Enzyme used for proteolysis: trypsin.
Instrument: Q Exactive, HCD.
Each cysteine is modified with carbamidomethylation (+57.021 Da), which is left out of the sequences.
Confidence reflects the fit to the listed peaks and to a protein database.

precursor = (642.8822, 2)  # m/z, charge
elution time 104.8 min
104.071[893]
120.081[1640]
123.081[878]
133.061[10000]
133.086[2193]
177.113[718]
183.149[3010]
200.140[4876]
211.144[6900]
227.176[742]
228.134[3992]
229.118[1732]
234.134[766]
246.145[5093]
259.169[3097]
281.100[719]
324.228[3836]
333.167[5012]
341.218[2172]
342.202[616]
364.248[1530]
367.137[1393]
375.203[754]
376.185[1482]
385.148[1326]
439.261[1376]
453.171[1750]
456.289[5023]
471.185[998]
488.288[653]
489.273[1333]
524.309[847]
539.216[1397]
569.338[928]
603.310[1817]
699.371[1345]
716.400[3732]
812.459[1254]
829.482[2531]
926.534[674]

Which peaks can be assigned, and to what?
immonium F 120.081, y1 133.061, int. IP-CO 183.149, a2 200.140, int. IP 211.144, int. LI 227.176, b2 228.134, y2-NH3 229.118, y2 246.145, int. IPL 324.228, b3 341.218, y3-NH3 342.202, int. DLF 376.185, int. IDLF 489.273, b6-NH3 699.371, b6 716.400, b7-NH3 812.459, b7 829.482, b8 926.534

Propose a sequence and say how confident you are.
NLIDLFIPLIN
Confidence: high

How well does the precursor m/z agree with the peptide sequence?
Expected m/z 642.8817; deviation +0.7 ppm.

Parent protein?
DNA-directed RNA polymerase subunit alpha (rpoA, P06270), residues 221 to 231.

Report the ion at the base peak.
Peak m/z 133.061 -> y1: the last residue (N), charge 1+.

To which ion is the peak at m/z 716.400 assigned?
m/z 716.400 is b6: the first 6 residues (NLIDLF), charge 1+.